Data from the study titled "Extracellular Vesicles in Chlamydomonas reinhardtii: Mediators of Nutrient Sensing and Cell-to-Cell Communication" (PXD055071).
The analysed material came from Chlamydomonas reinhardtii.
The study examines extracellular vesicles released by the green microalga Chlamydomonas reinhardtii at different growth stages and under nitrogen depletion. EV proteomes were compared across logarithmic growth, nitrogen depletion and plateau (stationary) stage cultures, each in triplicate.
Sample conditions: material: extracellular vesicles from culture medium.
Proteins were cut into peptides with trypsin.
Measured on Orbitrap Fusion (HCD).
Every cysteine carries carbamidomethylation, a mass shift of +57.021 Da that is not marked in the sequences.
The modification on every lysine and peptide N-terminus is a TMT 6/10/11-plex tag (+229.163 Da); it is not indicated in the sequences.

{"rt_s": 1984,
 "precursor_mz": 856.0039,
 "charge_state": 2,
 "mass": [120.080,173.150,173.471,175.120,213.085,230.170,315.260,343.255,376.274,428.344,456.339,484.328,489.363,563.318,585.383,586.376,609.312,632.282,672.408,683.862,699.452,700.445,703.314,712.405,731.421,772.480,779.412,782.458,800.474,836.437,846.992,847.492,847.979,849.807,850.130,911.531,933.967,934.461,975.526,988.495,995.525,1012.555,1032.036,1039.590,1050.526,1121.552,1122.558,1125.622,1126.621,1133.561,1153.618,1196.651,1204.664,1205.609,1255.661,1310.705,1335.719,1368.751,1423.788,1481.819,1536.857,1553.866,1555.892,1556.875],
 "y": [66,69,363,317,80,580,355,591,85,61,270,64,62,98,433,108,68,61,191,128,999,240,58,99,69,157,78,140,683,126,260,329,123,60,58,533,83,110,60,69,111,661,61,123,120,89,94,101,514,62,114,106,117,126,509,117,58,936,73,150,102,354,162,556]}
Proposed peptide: IIESQPDLANLLR [very high]
Precursor error: +3.1 ppm
Intensity explained: 68%
Bonds covered: 11 of 12
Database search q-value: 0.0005
Measured neutral mass: 1709.993 Da
Order not shown by the fragments: P6-D7
Peaks accounted for: 699.452 y6+, 1368.751 y12+, 800.474 b5+, 1012.555 b7+, 343.255 b1+, 230.170 tag ion, 911.531 y8+, 1126.621 y10+, 1255.661 y11+, 585.383 b3+, 315.260 a1+, 847.492 precursor-NH3++, 175.120 y1+, 456.339 b2+, 846.992 precursor-H2O++, 672.408 b4+, 772.480 a5+, 782.458 b5-H2O+, 1039.590 y9+, 1310.705 b10+, 995.525 b7-NH3+, 586.376 y5+, 1196.651 b9+, 1536.857 b12+, 1125.622 b8+, 213.085 int(PD), 1423.788 b11+, 428.344 a2+